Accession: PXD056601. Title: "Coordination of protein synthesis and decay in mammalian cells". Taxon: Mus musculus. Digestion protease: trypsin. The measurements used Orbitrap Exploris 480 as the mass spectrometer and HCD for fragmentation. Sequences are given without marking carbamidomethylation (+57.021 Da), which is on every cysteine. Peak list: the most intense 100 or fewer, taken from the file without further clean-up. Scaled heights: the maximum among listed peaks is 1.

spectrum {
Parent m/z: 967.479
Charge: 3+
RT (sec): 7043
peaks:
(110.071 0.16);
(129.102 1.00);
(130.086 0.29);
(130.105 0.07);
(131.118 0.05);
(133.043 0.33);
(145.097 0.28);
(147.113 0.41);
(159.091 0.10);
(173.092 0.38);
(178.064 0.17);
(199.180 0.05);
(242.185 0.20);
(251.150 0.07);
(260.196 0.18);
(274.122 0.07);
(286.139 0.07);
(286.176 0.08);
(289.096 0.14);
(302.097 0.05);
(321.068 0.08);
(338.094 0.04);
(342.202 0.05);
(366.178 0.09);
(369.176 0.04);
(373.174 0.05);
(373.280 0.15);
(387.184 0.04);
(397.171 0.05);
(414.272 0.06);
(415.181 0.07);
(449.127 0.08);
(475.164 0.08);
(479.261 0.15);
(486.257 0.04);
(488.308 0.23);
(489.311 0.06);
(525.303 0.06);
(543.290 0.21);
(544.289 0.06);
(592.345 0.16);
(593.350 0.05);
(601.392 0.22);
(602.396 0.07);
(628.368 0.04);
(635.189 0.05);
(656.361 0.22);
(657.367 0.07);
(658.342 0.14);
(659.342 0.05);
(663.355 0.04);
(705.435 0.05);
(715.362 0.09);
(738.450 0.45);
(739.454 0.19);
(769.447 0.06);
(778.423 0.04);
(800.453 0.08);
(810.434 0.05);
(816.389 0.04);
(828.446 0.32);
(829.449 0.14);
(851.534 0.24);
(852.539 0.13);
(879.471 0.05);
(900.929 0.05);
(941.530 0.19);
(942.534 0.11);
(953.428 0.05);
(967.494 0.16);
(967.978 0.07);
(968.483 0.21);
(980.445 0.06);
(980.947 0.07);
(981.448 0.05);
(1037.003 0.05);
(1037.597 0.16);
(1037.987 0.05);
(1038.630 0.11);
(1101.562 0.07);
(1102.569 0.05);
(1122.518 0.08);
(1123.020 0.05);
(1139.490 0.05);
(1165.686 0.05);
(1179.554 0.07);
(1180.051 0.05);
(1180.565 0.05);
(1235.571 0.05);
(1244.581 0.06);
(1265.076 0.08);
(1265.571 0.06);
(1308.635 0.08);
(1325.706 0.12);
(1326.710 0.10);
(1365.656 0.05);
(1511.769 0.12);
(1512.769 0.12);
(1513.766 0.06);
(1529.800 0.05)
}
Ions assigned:
* 147.113 = y1 +K
* 260.196 = y2 +I
* 373.280 = y3 +L
* 488.308 = y4 +D
* 601.392 = y5 +L
* 738.450 = y6 +H
* 851.534 = y7 +L
* 1325.706 = y10 +CQW
* 663.355 = y10 2+
* 1511.769 = y12 +GE
* 980.445 = y15 2+ +CCQ
* 1179.554 = y19 2+
* 173.092 = b2 +TA
* 286.176 = b3 +L
* 414.272 = b4 +K
* 658.342 = b6 +ED
* 715.362 = b7 +G
* 828.446 = b8 +I
* 941.530 = b9 +L
* 1101.562 = b10 +C
* 129.102 = y1-H2O
* 130.086 = y1-NH3
* 242.185 = y2-H2O
* 1235.571 = y20-NH3 2+
* 525.303 = b5-H2O
* 810.434 = b8-H2O
* 145.097 = a2
* 800.453 = a8
* 251.150 = int(LH)
* 274.122 = int(LC)
* 286.139 = int(DGI)
* 289.096 = int(CQ)
* 302.097 = int(EDG)
* 321.068 = int(CC)
* 342.202 = int(LDL)
* 366.178 = int(HLD)
* 373.174 = int(KED)
* 415.181 = int(EDGI)
* 449.127 = int(CCQ)
* 475.164 = int(CQGE)
* 479.261 = int(LHLD)
* 486.257 = int(LKED)
* 110.071 = imm(H)
* 133.043 = imm(C(cam))
* 159.091 = imm(W)
* 130.105 = y1-H2O isotope
* 489.311 = y4 isotope
* 602.396 = y5 isotope
* 659.342 = b6 isotope
* 739.454 = y6 isotope
* 829.449 = b8 isotope
* 852.539 = y7 isotope
* 942.534 = b9 isotope
* 980.947 = y15 2+ isotope
* 981.448 = y15 2+ 2nd isotope
* 1102.569 = b10 isotope
* 1180.051 = y19 2+ isotope
* 1326.710 = y10 isotope
* 1512.769 = y12 isotope
* 1513.766 = y12 2nd isotope
Leading candidate: TALKEDGILCCQGECQWLHLDLIK
ID confidence: near certain
Modifications: only the fixed ones
Matched intensity: 73%
Taxon: Mus musculus